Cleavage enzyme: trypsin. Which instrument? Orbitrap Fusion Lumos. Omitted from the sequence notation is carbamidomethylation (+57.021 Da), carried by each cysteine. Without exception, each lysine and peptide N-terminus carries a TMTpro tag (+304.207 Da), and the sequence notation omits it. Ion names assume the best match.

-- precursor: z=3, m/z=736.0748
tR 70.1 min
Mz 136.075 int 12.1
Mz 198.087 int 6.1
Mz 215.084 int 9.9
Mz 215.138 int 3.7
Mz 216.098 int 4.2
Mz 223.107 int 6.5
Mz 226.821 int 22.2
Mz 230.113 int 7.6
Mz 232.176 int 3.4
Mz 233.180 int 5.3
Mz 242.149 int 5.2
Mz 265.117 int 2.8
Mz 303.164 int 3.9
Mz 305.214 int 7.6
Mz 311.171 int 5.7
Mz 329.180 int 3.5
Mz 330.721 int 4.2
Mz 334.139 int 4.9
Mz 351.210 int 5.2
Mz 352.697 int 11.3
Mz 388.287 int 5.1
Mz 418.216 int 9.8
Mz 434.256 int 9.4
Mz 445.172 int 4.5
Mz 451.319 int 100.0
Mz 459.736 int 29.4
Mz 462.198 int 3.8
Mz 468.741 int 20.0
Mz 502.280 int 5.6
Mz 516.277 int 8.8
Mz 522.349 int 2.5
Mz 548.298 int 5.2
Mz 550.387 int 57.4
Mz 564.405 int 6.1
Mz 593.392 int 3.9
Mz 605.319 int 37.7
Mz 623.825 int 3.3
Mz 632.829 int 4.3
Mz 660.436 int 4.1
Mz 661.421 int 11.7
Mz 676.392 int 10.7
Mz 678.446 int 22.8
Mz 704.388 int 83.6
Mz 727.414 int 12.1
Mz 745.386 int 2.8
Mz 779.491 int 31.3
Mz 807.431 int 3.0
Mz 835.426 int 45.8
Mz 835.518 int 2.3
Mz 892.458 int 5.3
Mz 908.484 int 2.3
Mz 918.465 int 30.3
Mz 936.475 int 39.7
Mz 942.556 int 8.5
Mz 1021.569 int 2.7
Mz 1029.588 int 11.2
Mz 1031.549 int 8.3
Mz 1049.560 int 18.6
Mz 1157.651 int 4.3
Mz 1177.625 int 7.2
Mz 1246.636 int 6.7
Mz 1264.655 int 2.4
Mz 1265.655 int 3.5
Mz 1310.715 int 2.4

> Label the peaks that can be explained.
451.319: y1, 550.387: y2, 678.446: y3, 779.491: y4, 942.556: y5, 1029.588: y6, 1157.651: y7, 434.256: b1, 548.298: b2, 605.319: b3, 704.388: b4, 835.426: b5, 936.475: b6, 1049.560: b7, 1177.625: b8, 1264.655: b9, 660.436: y3-H2O, 661.421: y3-NH3, 918.465: b6-H2O, 1031.549: b7-H2O, 1246.636: b9-H2O, 676.392: a4, 807.431: a5, 908.484: a6, 1021.569: a7, 198.087: QS-H2O internal, 215.138: TL internal, 216.098: QS internal, 230.113: TQ internal, 242.149: LQ internal, 265.117: YT internal, 311.171: LQS-H2O internal, 329.180: LQS internal, 136.075: Y immonium, 305.214: tag ion, 1265.655: b9 13C

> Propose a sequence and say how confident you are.
ENGVMTLQSYTQVK (confidence 0.99)

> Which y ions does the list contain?
y1, y2, y3, y4, y5, y6 and y7.